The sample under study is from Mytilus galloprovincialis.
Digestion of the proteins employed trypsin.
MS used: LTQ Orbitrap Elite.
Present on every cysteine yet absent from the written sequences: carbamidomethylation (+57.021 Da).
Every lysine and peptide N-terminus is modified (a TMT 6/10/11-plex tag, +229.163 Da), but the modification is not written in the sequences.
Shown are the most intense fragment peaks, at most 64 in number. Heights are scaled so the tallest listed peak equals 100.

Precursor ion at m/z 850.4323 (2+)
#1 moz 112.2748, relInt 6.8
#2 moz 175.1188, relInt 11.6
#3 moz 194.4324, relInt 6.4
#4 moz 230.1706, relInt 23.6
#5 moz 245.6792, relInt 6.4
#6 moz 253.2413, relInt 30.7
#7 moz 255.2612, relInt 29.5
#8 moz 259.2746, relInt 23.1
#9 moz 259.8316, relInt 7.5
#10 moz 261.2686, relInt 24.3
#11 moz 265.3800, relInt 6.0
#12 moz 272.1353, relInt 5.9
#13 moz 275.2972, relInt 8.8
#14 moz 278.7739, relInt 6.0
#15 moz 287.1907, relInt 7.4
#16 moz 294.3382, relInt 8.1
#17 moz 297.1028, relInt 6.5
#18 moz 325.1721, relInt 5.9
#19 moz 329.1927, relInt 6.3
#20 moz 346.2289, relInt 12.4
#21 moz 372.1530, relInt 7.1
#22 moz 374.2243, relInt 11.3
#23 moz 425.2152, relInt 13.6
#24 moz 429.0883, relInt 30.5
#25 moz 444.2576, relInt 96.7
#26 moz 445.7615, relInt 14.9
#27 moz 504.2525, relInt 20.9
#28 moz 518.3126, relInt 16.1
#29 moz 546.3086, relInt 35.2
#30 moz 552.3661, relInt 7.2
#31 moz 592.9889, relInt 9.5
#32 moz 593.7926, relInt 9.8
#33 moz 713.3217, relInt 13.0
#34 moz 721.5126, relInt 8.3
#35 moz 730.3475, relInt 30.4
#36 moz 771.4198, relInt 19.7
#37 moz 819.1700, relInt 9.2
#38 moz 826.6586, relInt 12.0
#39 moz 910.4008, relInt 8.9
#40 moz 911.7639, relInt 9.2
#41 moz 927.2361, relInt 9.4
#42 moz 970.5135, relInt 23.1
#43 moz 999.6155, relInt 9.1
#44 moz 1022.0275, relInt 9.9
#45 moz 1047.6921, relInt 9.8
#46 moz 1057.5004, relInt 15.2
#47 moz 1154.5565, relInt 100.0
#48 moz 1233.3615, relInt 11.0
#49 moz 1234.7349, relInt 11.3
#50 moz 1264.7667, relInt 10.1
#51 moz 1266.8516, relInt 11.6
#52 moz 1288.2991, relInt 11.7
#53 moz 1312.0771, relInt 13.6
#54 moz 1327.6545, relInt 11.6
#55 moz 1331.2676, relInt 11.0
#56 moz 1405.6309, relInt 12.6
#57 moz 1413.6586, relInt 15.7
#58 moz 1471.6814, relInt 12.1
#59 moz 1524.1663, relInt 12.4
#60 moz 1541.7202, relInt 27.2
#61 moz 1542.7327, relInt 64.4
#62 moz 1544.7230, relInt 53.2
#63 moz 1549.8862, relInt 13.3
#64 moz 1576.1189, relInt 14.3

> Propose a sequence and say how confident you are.
GSATPGAAQPESQNR (secure, 99%)

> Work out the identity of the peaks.
175.12 y1+ +R | 504.25 y4+ +SQN | 730.35 y6+ +PE | 1057.50 y10+ | 1154.56 y11+ +P | 1413.66 y14+ +SAT | 287.19 b1+ +G | 374.22 b2+ +S | 546.31 b4+ +AT | 771.42 b7+ +PGA | 970.51 b9+ +AQ | 272.14 y2-NH3+ | 713.32 y6-NH3+ | 346.23 a2+ | 518.31 a4+ | 425.22 int. PGAAQ | 230.17 cleaved tag

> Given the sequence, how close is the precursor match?
Since the calculated m/z is 850.4317, the error works out to +0.7 ppm.